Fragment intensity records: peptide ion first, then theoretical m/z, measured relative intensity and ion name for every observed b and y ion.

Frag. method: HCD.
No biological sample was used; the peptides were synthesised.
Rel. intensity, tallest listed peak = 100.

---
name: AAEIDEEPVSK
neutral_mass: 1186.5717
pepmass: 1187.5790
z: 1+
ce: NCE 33
mz: [143.081, 147.113, 234.145, 272.124, 333.213, 385.208, 430.266, 500.235, 559.309, 629.278, 688.351, 758.320, 803.378, 916.462, 954.441, 1045.505, 1116.542]
abundance: [6, 1, 26, 18, 5, 6, 100, 7, 9, 8, 9, 9, 10, 5, 3, 2, 1]
label: ["b2", "y1", "y2", "b3", "y3", "b4", "y4", "b5", "y5", "b6", "y6", "b7", "y7", "y8", "b9", "y9", "y10"]

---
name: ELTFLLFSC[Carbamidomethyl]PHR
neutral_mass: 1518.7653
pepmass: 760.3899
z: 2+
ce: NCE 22
mz: [175.119, 243.134, 312.178, 344.182, 409.231, 491.250, 515.269, 569.261, 588.803, 604.334, 639.327, 656.293, 695.869, 717.418, 803.362, 864.487, 916.446, 951.519, 1029.530, 1111.549, 1176.598, 1277.646, 1345.661]
abundance: [14, 8, 3, 13, 39, 17, 3, 32, 17, 34, 42, 55, 4, 27, 100, 12, 78, 6, 31, 5, 15, 12, 9]
label: ["y1", "b2", "y2", "b3", "y3", "b4", "y8++", "y4", "y9++", "b5", "y10++", "y5", "y11++", "b6", "y6", "b7", "y7", "b8", "y8", "b9", "y9", "y10", "b11"]

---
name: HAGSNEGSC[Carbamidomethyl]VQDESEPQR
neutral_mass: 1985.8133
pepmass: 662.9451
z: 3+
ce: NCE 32
mz: [175.119, 298.625, 327.136, 370.652, 400.230, 529.273, 596.242, 616.305, 653.264, 740.296, 745.348, 860.374, 900.326, 988.433, 999.395, 1087.501]
abundance: [19, 10, 35, 22, 89, 12, 21, 61, 19, 27, 39, 100, 44, 71, 25, 22]
label: ["y1", "b6++", "b7++", "b8++", "y3", "y4", "b6", "y5", "b7", "b8", "y6", "y7", "b9", "y8", "b10", "y9"]

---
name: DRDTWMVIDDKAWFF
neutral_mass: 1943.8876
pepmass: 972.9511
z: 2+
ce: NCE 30
mz: [166.086, 313.155, 387.162, 674.289, 723.838, 729.350, 805.330, 816.877, 890.412, 904.398, 1017.482, 1132.509, 1247.536, 1375.631, 1446.668]
abundance: [15, 39, 23, 20, 100, 18, 41, 35, 32, 90, 89, 55, 46, 29, 24]
label: ["y1", "y2", "b3", "b5", "b12++", "y11++", "b6", "b13++", "b14++", "b7", "b8", "b9", "b10", "b11", "b12"]

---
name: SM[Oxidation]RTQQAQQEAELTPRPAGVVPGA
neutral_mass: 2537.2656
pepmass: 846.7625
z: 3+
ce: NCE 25
mz: [147.076, 244.129, 343.198, 474.222, 538.251, 602.772, 638.291, 702.812, 748.341, 759.354, 809.878, 819.378, 920.531, 936.455, 947.436, 1021.579, 1049.011, 1075.495, 1098.545, 1148.079, 1204.537, 1263.706, 1404.617]
abundance: [1, 100, 3, 1, 1, 3, 2, 3, 1, 1, 2, 2, 8, 1, 2, 4, 2, 1, 12, 95, 1, 1, 1]
label: ["y2", "y3", "y4", "b8++", "b9++", "b10++", "b11++", "b12++", "b6", "b13++", "b14++", "b7", "y10", "b16++", "b8", "y11", "b19++", "b9", "b20++", "b21++", "b10", "y13", "b12"]

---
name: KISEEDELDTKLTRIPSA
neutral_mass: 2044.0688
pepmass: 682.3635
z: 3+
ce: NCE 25
mz: [242.186, 274.140, 329.218, 379.232, 387.224, 443.279, 458.261, 493.803, 543.325, 551.317, 587.304, 607.859, 644.373, 672.380, 701.359, 702.330, 729.894, 751.883, 757.457, 794.415, 829.933, 831.373, 858.936, 885.552, 886.475, 902.452, 944.457, 958.994, 986.599, 1059.484, 1101.626, 1160.532]
abundance: [10, 20, 1, 3, 3, 8, 4, 64, 5, 4, 3, 11, 22, 13, 10, 7, 4, 2, 36, 8, 4, 8, 7, 4, 18, 100, 4, 47, 4, 30, 4, 9]
label: ["b2", "y3", "b3", "y7++", "y4", "y8++", "b4", "y9++", "y5", "y10++", "b5", "y11++", "y6", "y12++", "b12++", "b6", "y13++", "b13++", "y7", "y14++", "b14++", "b7", "y15++", "y8", "b15++", "y16++", "b8", "y17++", "y9", "b9", "y10", "b10"]

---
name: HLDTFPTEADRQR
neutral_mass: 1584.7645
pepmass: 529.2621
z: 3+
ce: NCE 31
mz: [175.119, 230.143, 251.150, 287.656, 303.178, 323.175, 366.177, 459.279, 467.225, 486.746, 560.281, 610.805, 614.293, 642.304, 645.343, 668.318, 706.334, 711.346, 724.860, 972.486]
abundance: [14, 10, 36, 2, 4, 6, 4, 8, 1, 12, 10, 44, 4, 2, 2, 100, 2, 2, 59, 2]
label: ["y1", "y3++", "b2", "y4++", "y2", "y5++", "b3", "y3", "b4", "y8++", "y9++", "y10++", "b5", "b11++", "y5", "y11++", "b12++", "b6", "y12++", "y8"]